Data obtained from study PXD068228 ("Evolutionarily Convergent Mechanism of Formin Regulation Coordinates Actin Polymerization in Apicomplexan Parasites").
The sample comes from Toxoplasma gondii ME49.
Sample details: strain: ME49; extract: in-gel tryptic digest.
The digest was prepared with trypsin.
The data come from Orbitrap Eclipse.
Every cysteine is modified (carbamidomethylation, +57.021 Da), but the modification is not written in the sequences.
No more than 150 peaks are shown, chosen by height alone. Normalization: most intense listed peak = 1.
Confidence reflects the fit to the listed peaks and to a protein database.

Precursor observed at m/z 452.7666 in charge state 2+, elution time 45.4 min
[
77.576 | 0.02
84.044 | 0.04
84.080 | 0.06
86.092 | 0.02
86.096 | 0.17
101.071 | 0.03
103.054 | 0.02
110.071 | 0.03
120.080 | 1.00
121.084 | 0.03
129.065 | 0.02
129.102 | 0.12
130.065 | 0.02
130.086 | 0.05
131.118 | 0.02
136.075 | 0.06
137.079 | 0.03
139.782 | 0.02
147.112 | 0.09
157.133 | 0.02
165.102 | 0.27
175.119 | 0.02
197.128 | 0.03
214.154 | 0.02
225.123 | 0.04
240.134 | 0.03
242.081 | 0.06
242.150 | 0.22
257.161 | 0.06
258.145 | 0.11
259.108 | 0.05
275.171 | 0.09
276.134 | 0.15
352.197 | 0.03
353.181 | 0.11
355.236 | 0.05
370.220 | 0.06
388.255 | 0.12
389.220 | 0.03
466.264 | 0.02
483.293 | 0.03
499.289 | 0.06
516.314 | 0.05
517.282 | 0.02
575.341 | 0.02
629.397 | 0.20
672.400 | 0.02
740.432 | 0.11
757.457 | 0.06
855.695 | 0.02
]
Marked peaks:
m/z 84.044: imm Q-NH3
m/z 84.080: imm K-NH3
m/z 86.096: imm L/I
m/z 101.071: imm Q
m/z 120.080: imm F
m/z 121.084: imm F 13C
m/z 129.102: y1-H2O
m/z 130.086: y1-NH3
m/z 147.112: y1
m/z 214.154: internal QL-CO
m/z 242.150: internal QL
m/z 257.161: y2-H2O
m/z 258.145: y2-NH3
m/z 259.108: b2-NH3
m/z 275.171: y2
m/z 276.134: b2
m/z 355.236: internal LQI
m/z 388.255: y3
m/z 389.220: b3
m/z 483.293: internal QLQI
m/z 499.289: y4-NH3
m/z 516.314: y4
m/z 629.397: y5
m/z 740.432: y6-NH3
m/z 757.457: y6
First choice: FQLQIQK
Probability correct: 99%
Molecular formula: C42H69N11O11 | Monoisotopic mass: 903.5178 Da | Matched intensity: 75% | Bond coverage: 6 of 6 | From protein: RAP domain-containing protein (TGME49_237010, S8EW79) | Protein positions: 552-558 | Species: Toxoplasma gondii | Precursor neutral mass: 903.519 Da | Order taken from the database: none